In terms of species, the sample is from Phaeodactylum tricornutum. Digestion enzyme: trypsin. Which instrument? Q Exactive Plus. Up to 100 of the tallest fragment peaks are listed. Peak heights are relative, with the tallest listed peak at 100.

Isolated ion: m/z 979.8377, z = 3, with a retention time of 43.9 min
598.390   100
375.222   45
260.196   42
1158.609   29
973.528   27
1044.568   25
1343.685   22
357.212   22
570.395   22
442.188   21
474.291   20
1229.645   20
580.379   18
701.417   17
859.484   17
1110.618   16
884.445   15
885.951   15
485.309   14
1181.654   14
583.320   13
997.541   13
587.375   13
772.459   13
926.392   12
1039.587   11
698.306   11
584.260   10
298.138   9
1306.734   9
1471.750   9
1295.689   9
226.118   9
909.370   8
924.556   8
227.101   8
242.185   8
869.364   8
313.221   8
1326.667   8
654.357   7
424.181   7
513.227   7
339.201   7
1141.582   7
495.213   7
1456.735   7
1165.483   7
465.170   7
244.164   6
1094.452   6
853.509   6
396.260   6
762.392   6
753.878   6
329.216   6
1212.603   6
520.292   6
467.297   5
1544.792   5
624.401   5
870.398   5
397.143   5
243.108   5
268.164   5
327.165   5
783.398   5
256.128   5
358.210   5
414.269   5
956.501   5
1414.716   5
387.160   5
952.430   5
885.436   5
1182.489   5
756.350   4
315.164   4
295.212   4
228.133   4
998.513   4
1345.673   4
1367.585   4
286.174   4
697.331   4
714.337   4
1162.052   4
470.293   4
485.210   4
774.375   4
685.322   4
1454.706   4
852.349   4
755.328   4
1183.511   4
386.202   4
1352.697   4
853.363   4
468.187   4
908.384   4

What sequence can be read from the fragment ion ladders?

The precursor is at m/z 979.8377, its charge is 3+, and its neutral mass is 2936.491 Da.

y series (read from the C-terminus; start 19.018, water plus a proton):
y2 260.196: +241.178 = a gap consistent with K + L/I
y3 375.222: +115.026 = D
y4 474.291: +99.069 = V
y5 587.375: +113.084 = L/I
y6 701.417: +114.042 = N
y7 772.459: +71.042 = A
y8 859.484: +87.025 = S
y9 973.528: +114.044 = N
y10 1044.568: +71.040 = A
y11 1158.609: +114.041 = N
y12 1229.645: +71.036 = A
y13 1343.685: +114.040 = N
y14 1414.716: +71.031 = A
y15 1471.750: +57.034 = G
Going from the last y ion to the whole peptide (MH+): 1465.75 = an unread stretch

b ladder (N-terminus first), start = proton (1.007):
b2 242.185: +241.178 = a gap consistent with K + L/I
b3 313.221: +71.036 = A
b4 414.269: +101.048 = T
b5 485.309: +71.040 = A
b6 598.390: +113.081 = L/I
b 853.509: +255.119 = an unread stretch
b 924.556: +71.047 = A
b 1039.587: +115.031 = D
b 1110.618: +71.031 = A
b 1181.654: +71.036 = A
b 1295.689: +114.035 = N
b 1352.697: +57.008 = G

Given the precursor mass, the b ion at 1352.697 and the y ion at 1471.750 break bonds that are 114.06 apart: N

Combined: {241.178}ATAL{255.119}ADAANGNGANANANSANLVD{241.178}. These steps give only the mass of each gap. L is written for L/I.

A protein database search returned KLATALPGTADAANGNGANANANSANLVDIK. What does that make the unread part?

241.178 = KL (calculated 241.179)
255.119 = PGT (calculated 255.122)
241.178 = IK (calculated 241.179)
The whole peptide comes to 2936.495 Da, against 2936.491 measured.

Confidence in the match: almost certain
Fragment matches: 598.39 b6 | 375.22 y3 | 260.20 y2 | 1158.61 y11 | 973.53 y9 | 1044.57 y10 | 1343.69 y13 | 357.21 y3-H2O | 570.40 a6 | 442.19 internal PGTAD | 474.29 y4 | 1229.65 y12 | 580.38 b6-H2O | 701.42 y6 | 859.48 y8 | 1110.62 b12 | 485.31 b5 | 1181.65 b13 | 587.38 y5 | 772.46 y7 | 1039.59 b11 | 1471.75 y15 | 1295.69 b14 | 924.56 b10 | 242.19 b2 | 313.22 b3 | 1326.67 y13-NH3 | 513.23 internal PGTADA | 339.20 internal ALPG | 1141.58 y11-NH3 | 853.51 b9 | 396.26 b4-H2O | 762.39 b17++ | 753.88 b17-NH3++ | 1212.60 y12-NH3 | 520.29 b11++ | 467.30 b5-H2O | 243.11 internal ANG | 268.16 internal LPG | 327.17 internal PGTA | 256.13 internal PGT | 414.27 b4 | 956.50 y9-NH3 | 1414.72 y14 | 387.16 internal NANS | 295.21 b3-H2O | 228.13 internal NL | 286.17 internal LAT | 1162.05 y25-NH3++ | 1454.71 y15-NH3 | 386.20 internal SANL | 1352.70 b15